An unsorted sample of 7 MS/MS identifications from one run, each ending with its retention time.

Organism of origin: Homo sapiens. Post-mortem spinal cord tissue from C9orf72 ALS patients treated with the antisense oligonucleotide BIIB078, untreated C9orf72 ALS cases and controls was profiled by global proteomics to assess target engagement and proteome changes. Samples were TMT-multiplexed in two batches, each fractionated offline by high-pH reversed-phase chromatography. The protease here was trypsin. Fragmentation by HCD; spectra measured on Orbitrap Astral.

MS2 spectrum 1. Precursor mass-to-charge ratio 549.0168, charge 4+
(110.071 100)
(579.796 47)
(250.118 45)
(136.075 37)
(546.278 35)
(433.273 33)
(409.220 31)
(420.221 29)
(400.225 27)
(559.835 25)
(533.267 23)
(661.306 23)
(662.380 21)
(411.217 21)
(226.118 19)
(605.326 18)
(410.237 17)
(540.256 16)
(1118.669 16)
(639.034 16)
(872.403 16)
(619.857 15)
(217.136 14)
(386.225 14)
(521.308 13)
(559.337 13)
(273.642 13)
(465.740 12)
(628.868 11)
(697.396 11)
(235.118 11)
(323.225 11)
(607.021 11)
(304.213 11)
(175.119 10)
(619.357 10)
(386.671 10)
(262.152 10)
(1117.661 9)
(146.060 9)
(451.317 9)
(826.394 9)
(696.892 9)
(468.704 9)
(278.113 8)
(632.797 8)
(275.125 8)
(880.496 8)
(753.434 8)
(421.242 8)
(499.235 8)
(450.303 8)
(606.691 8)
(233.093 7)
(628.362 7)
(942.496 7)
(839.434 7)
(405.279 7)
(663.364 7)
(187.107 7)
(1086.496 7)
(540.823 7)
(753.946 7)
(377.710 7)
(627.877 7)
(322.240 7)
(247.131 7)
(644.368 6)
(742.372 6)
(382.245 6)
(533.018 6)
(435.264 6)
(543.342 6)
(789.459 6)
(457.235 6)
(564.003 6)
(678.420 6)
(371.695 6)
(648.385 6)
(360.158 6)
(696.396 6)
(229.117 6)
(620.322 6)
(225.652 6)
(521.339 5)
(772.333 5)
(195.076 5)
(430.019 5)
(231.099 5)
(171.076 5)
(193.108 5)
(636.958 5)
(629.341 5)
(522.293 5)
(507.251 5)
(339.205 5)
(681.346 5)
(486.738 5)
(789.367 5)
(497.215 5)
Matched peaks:
| m/z | ion |
|---|---|
| 175.119 | y1 |
| 262.152 | y2 |
| 409.220 | y3 |
| 546.278 | y4 |
| 273.642 | y4 2+ |
| 661.306 | y5 |
| 789.367 | y6 |
| 468.704 | y7 2+ |
| 433.273 | b1 |
| 662.380 | b3 |
| 400.225 | b4 2+ |
| 465.740 | b5 2+ |
| 522.293 | b6 2+ |
| 579.796 | b7 2+ |
| 629.341 | b8 2+ |
| 772.333 | y6-NH3 |
| 386.671 | y6-NH3 2+ |
| 872.403 | y7-CH4SO |
| 1086.496 | y9-CH4SO |
| 644.368 | b3-H2O |
| 457.235 | b5-NH3 2+ |
| 620.322 | b8-H2O 2+ |
| 405.279 | a1 |
| 533.018 | parent-CH4SO 4+ |
| 360.158 | internal-MLD |
| 497.215 | internal-HMLD |
| 110.071 | imm. H |
Match: [+304.2071]-QQTHMLDVM[+15.9949]QDHFSR
Chance of being right: 0.99
Other possibilities: none in contention
Recorded at 2.3 min

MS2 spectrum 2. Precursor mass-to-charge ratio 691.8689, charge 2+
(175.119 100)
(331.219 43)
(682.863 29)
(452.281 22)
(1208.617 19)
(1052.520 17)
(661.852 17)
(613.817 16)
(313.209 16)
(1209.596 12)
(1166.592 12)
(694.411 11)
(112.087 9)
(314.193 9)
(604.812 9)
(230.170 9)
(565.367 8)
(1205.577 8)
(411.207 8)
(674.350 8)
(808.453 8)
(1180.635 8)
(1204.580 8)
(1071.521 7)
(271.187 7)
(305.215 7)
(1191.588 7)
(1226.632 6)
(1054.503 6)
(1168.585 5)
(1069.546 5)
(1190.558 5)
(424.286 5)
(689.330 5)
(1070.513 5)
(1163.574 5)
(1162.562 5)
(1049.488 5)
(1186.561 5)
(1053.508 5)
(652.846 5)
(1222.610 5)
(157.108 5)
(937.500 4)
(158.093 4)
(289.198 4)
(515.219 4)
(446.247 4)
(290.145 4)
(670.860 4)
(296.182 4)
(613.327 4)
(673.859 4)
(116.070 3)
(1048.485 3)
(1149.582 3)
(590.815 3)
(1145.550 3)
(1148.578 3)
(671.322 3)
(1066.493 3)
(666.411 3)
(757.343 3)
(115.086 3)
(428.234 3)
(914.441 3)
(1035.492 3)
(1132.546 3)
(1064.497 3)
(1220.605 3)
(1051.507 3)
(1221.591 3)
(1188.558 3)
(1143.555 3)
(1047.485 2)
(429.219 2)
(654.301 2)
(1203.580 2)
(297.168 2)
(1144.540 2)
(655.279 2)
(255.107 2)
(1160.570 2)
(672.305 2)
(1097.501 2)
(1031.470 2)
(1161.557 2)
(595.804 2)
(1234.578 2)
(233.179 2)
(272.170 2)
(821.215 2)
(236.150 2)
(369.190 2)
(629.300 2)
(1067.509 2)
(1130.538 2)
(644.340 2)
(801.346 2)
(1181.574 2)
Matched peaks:
| m/z | ion |
|---|---|
| 175.119 | y1 |
| 331.219 | y2 |
| 446.247 | y3 |
| 689.330 | y5 |
| 452.281 | b1 |
| 565.367 | b2 |
| 694.411 | b3 |
| 808.453 | b4 |
| 937.500 | b5 |
| 1052.520 | b6 |
| 1208.617 | b7 |
| 604.812 | b7 2+ |
| 157.108 | y1-H2O |
| 158.093 | y1-NH3 |
| 313.209 | y2-H2O |
| 314.193 | y2-NH3 |
| 428.234 | y3-H2O |
| 429.219 | y3-NH3 |
| 671.322 | y5-H2O |
| 672.305 | y5-NH3 |
| 801.346 | y6-NH3 |
| 914.441 | y7-NH3 |
| 1035.492 | b6-NH3 |
| 1191.588 | b7-NH3 |
| 595.804 | b7-H2O 2+ |
| 424.286 | a1 |
| 666.411 | a3 |
| 682.863 | parent-H2O 2+ |
| 515.219 | internal-NEDR |
| 112.087 | imm. R-NH3 |
| 305.215 | cleaved tag |
Match: [+304.2071]-FLENEDRR
Chance of being right: 0.99
Other possibilities: none in contention
Recorded at 2.1 min

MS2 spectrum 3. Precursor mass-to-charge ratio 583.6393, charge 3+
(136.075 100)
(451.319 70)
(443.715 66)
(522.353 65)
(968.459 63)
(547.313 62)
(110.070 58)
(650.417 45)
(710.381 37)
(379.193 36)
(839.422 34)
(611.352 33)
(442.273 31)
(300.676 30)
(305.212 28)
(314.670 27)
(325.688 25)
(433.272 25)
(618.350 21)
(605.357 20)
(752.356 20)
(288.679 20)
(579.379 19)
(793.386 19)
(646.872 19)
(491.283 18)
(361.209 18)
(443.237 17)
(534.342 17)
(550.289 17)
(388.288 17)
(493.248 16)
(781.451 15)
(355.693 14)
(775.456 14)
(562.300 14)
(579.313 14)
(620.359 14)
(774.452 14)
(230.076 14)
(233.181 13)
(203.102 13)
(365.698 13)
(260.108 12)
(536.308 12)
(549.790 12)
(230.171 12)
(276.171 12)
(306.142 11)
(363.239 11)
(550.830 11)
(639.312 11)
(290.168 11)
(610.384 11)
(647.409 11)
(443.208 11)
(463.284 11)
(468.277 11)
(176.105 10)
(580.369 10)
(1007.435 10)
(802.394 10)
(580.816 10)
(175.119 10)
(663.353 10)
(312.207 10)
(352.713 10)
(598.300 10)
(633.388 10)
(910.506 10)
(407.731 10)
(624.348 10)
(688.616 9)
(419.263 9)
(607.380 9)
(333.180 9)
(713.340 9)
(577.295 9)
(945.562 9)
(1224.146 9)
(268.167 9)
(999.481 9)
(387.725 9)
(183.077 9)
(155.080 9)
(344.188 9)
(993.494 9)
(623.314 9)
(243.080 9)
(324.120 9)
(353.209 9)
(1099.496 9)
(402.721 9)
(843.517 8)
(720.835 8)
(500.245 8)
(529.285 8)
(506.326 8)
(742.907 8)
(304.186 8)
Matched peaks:
| m/z | ion |
|---|---|
| 451.319 | y1 |
| 522.353 | y2 |
| 650.417 | y3 |
| 781.451 | y4 |
| 910.506 | y5 |
| 433.272 | b1 |
| 547.313 | b2 |
| 710.381 | b3 |
| 839.422 | b4 |
| 968.459 | b5 |
| 1099.496 | b6 |
| 633.388 | y3-NH3 |
| 136.075 | imm. Y |
| 305.212 | cleaved tag |
Match: [+304.2071]-QNYEEMQAK[+304.2071]
Chance of being right: 0.99
Other possibilities: none in contention
Recorded at 2.7 min

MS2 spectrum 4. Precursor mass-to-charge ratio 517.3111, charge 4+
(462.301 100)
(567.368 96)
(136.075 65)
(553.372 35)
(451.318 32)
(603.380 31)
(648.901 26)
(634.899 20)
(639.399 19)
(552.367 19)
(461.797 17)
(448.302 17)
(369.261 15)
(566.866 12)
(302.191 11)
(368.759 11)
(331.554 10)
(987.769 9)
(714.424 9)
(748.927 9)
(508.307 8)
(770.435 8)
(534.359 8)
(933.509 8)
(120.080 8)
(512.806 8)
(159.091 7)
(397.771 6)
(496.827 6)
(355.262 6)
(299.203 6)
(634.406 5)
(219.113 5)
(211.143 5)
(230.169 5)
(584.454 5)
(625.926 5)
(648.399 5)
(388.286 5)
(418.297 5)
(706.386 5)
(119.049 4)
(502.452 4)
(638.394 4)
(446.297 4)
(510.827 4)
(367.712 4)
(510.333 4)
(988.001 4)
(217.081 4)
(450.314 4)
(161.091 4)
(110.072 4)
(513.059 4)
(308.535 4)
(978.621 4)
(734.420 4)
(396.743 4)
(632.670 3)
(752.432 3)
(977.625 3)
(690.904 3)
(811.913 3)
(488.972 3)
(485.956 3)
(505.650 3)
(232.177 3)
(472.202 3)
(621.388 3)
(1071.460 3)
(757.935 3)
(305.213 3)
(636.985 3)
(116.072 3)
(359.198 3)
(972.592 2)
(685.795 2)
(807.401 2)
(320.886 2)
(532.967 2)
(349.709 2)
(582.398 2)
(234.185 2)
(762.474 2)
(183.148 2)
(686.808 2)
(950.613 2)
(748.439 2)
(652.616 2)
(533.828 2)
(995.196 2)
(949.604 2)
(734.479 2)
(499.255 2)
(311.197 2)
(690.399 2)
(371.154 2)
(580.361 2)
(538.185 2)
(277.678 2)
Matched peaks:
| m/z | ion |
|---|---|
| 451.318 | y1 |
| 552.367 | y2 |
| 639.399 | y3 |
| 770.435 | y4 |
| 933.509 | y5 |
| 369.261 | b1 2+ |
| 462.301 | b2 2+ |
| 510.827 | b3 2+ |
| 567.368 | b4 2+ |
| 648.901 | b5 2+ |
| 714.424 | b6 2+ |
| 757.935 | b7 2+ |
| 534.359 | y2-H2O |
| 621.388 | y3-H2O |
| 311.197 | y3-H2O 2+ |
| 752.432 | y4-H2O |
| 748.927 | b7-H2O 2+ |
| 512.806 | parent-H2O 4+ |
| 513.059 | parent-NH3 4+ |
| 183.148 | internal-PL-CO |
| 211.143 | internal-PL |
| 136.075 | imm. Y |
| 159.091 | imm. W |
| 305.213 | cleaved tag |
Match: [+304.2071]-K[+304.2071]WPLYMSTK[+304.2071]
Chance of being right: 0.99
Other possibilities: none in contention
Recorded at 8.3 min

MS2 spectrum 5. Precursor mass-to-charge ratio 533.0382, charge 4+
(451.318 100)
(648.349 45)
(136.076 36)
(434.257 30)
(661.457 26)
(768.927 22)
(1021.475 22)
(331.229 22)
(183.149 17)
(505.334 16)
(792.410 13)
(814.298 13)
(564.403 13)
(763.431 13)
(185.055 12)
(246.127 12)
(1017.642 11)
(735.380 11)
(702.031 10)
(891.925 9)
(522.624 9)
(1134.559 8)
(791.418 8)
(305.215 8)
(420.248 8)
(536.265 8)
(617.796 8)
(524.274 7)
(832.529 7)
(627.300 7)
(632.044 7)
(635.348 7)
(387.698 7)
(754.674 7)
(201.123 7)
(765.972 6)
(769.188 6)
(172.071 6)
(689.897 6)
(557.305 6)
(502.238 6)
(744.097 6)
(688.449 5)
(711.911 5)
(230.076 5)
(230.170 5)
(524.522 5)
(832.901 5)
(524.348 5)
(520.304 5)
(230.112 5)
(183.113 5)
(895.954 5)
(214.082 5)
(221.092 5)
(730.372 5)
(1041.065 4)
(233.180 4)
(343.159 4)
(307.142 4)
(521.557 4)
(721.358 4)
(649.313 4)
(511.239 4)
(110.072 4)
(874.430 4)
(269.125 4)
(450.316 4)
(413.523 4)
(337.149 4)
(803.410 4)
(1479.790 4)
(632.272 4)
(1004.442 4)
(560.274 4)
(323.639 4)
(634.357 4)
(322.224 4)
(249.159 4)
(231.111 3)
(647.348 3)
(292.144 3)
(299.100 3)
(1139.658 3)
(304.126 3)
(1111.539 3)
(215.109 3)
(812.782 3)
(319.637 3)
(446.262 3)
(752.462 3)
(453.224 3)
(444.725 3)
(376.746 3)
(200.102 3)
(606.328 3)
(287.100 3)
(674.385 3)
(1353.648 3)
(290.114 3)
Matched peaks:
| m/z | ion |
|---|---|
| 451.318 | y1 |
| 564.403 | y2 |
| 661.457 | y3 |
| 331.229 | y3 2+ |
| 832.529 | y5 |
| 434.257 | b1 |
| 648.349 | b3 |
| 735.380 | b4 |
| 792.410 | b5 |
| 1021.475 | b7 |
| 1134.559 | b8 |
| 1004.442 | b7-NH3 |
| 505.334 | a2 |
| 172.071 | internal-GN |
| 221.092 | internal-YG |
| 230.076 | internal-ND |
| 269.125 | internal-GNP |
| 287.100 | internal-GND |
| 343.159 | internal-NDI |
| 136.076 | imm. Y |
| 305.215 | cleaved tag |
Match: [+304.2071]-EVDSGNDIYGNPIK[+304.2071]
Chance of being right: 0.99
Other possibilities: none in contention
Recorded at 6.5 min

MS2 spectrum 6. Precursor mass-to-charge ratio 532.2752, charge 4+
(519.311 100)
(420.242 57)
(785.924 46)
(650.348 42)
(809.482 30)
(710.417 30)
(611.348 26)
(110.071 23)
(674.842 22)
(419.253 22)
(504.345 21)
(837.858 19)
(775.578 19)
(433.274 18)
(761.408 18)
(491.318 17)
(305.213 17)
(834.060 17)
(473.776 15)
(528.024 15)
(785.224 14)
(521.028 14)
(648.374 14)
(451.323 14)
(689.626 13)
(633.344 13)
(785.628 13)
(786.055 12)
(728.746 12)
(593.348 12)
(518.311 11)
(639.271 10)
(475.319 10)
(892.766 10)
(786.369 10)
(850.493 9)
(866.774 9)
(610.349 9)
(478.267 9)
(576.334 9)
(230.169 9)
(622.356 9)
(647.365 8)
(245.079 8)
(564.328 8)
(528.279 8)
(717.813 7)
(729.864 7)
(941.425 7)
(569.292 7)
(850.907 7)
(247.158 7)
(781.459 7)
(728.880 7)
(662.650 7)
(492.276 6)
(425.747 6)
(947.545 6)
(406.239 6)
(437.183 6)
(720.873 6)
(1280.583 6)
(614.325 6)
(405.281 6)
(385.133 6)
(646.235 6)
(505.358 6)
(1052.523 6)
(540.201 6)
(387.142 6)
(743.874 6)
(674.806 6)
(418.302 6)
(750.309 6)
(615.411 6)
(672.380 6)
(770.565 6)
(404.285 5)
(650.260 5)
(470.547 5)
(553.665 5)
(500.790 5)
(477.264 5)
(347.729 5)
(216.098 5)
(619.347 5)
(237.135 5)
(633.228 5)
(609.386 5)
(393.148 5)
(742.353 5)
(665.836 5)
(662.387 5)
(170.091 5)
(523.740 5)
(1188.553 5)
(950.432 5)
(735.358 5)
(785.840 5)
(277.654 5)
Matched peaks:
| m/z | ion |
|---|---|
| 451.323 | y1 |
| 611.348 | y2 |
| 710.417 | y3 |
| 809.482 | y4 |
| 473.776 | y5 2+ |
| 674.842 | y9 2+ |
| 420.242 | b1 |
| 519.311 | b2 |
| 650.348 | b3 |
| 665.836 | y9-H2O 2+ |
| 729.864 | y10-H2O 2+ |
| 491.318 | a2 |
| 622.356 | a3 |
| 528.024 | parent-NH3 4+ |
| 110.071 | imm. H |
| 305.213 | cleaved tag |
| 528.279 | parent-NH3 4+ isotope |
Match: [+304.2071]-DVMQGTDEHVVC[+57.0215]K[+304.2071]
Chance of being right: 0.99
Other possibilities: none in contention
Recorded at 3.7 min

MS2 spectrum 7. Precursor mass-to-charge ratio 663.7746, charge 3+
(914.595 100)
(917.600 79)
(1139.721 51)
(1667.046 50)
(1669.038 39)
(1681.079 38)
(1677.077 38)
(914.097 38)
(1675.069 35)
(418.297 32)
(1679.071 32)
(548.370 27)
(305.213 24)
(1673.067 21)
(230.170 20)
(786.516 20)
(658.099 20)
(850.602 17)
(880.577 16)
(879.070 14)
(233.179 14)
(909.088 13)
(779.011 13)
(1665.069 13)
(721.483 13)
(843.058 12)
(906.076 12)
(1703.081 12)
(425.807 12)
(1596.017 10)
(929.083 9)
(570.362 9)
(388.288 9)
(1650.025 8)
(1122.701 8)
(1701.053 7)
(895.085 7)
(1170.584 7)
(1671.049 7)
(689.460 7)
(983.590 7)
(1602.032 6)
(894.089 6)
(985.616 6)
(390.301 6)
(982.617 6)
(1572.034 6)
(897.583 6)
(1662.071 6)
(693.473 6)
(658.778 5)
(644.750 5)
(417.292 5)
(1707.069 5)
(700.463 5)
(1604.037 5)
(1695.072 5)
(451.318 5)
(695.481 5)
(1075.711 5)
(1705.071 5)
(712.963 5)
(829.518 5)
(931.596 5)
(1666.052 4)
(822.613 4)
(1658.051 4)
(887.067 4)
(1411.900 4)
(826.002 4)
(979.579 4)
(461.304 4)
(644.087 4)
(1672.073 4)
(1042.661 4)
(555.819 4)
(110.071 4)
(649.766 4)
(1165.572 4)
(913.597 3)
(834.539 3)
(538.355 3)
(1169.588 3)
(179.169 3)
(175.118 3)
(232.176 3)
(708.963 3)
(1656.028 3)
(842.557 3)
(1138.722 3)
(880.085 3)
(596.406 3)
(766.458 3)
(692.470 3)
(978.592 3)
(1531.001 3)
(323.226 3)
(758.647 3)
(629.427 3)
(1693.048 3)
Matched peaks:
| m/z | ion |
|---|---|
| 451.318 | y1 |
| 548.370 | y2 |
| 914.595 | y5 |
| 1042.661 | y7 |
| 1139.721 | y8 |
| 570.362 | y8 2+ |
| 1572.034 | y9 |
| 786.516 | y9 2+ |
| 418.297 | b1 |
| 850.602 | b2 |
| 425.807 | b2 2+ |
| 1075.711 | b5 |
| 538.355 | b5 2+ |
| 721.483 | b8 2+ |
| 897.583 | y5-NH3 |
| 1122.701 | y8-NH3 |
| 417.292 | b2-NH3 2+ |
| 712.963 | b8-NH3 2+ |
| 390.301 | a1 |
| 822.613 | a2 |
| 658.099 | parent-NH3 3+ |
| 305.213 | cleaved tag |
Match: [+304.2071]-LK[+304.2071]PGAPLRPK[+304.2071]
Chance of being right: 0.99
Other possibilities: none in contention
Recorded at 3.6 min